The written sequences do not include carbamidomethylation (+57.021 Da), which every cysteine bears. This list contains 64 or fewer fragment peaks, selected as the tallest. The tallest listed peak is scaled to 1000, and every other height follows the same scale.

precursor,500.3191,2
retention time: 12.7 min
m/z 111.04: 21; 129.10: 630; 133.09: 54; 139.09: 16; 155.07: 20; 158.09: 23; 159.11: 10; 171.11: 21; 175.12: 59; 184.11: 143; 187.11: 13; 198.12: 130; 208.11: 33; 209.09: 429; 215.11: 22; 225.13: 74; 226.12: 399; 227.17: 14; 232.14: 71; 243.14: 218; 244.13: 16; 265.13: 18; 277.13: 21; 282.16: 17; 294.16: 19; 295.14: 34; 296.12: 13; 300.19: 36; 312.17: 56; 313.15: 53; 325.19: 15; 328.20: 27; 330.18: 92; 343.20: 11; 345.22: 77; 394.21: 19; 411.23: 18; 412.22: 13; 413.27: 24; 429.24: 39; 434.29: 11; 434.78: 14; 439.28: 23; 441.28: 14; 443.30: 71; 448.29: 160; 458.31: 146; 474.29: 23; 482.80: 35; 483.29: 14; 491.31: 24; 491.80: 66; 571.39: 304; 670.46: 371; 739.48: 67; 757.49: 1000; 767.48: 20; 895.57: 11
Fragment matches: 175.12 is y(1)+ | 232.14 is y(2)+ | 345.22 is y(3)+ | 458.31 is y(4)+ | 571.39 is y(5)+ | 670.46 is y(6)+ | 757.49 is y(7)+ | 443.30 is y(8)++ | 243.14 is b(2)+ | 330.18 is b(3)+ | 429.24 is b(4)+ | 158.09 is y(1)-NH3+ | 215.11 is y(2)-NH3+ | 328.20 is y(3)-NH3+ | 441.28 is y(4)-NH3+ | 739.48 is y(7)-H2O+ | 434.29 is y(8)-H2O++ | 434.78 is y(8)-NH3++ | 225.13 is b(2)-H2O+ | 226.12 is b(2)-NH3+ | 312.17 is b(3)-H2O+ | 313.15 is b(3)-NH3+ | 411.23 is b(4)-H2O+ | 412.22 is b(4)-NH3+ | 491.31 is p-H2O++ | 491.80 is p-NH3++ | 159.11 is internal-SV-CO | 171.11 is internal-LG | 187.11 is internal-SV | 227.17 is internal-IL | 300.19 is internal-SVI | 413.27 is internal-SVIL
Call: NKSVILLGR (prob. 99%)
Mods: none | Elemental formula: C44H82N14O12 | Backbone bonds with an ion: 8 of 8 | Source protein: Prostate-specific antigen (KLK3, P07288) | Position in protein: 69-77 | Species: Homo sapiens | Precursor neutral mass: 998.624 Da | Order not fixed by the main ion series: none

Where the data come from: The material is from Homo sapiens. Proteins were proteolysed with trypsin. Fragmentation = HCD.